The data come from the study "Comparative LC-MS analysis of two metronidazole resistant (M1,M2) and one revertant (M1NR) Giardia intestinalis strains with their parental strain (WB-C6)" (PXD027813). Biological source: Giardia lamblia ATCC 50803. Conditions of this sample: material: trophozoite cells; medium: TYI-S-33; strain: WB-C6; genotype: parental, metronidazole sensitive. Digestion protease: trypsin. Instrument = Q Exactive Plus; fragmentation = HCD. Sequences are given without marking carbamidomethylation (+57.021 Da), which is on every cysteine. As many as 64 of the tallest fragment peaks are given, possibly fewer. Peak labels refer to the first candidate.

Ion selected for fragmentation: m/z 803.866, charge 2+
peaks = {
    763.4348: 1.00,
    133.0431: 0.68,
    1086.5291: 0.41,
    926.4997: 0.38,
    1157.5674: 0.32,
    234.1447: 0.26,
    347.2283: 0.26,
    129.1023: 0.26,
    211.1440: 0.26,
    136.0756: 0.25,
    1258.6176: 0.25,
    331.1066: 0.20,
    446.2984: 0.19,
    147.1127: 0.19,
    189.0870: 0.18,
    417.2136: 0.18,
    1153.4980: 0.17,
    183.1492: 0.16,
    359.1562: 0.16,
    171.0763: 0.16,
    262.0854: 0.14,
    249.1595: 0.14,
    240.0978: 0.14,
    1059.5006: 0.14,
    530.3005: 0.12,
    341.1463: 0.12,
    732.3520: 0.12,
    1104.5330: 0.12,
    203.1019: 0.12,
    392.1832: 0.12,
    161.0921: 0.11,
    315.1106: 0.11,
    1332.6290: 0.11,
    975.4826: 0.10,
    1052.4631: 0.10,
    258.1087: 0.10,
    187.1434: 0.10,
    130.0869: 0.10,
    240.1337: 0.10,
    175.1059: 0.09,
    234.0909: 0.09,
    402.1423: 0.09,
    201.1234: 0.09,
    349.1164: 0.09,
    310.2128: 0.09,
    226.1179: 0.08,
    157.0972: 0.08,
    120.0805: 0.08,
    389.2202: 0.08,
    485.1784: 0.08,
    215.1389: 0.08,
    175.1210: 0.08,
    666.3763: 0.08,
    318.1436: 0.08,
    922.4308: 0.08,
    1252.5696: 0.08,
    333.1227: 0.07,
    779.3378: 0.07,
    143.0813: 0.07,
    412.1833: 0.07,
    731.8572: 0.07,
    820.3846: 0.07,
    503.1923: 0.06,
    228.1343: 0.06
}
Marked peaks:
m/z 147.1127: y1 +K
m/z 234.1447: y2 +S
m/z 347.2283: y3 +L
m/z 446.2984: y4 +V
m/z 666.3763: y6 +GY
m/z 763.4348: y7 +P
m/z 926.4997: y8 +Y
m/z 1086.5291: y9 +C
m/z 1157.5674: y10 +A
m/z 1258.6176: y11 +T
m/z 189.0870: b2 +TS
m/z 349.1164: b3 +C
m/z 129.1023: y1-H2O
m/z 130.0869: y1-NH3
m/z 171.0763: b2-H2O
m/z 331.1066: b3-H2O
m/z 503.1923: b5-H2O
m/z 161.0921: a2
m/z 201.1234: internal LS
m/z 234.0909: internal CT-CO
m/z 262.0854: internal CT
m/z 315.1106: internal CTA-H2O
m/z 318.1436: internal YPG
m/z 333.1227: internal CTA
m/z 417.2136: internal PGYV
m/z 530.3005: internal PGYVL
m/z 133.0431: immonium C(cam)
m/z 136.0756: immonium Y
First choice: TSCTACYPGYVLSK 99%
Modified residues: only the fixed ones
Theoretical neutral mass: 1605.7167 Da
Backbone bonds with an ion: 11 of 13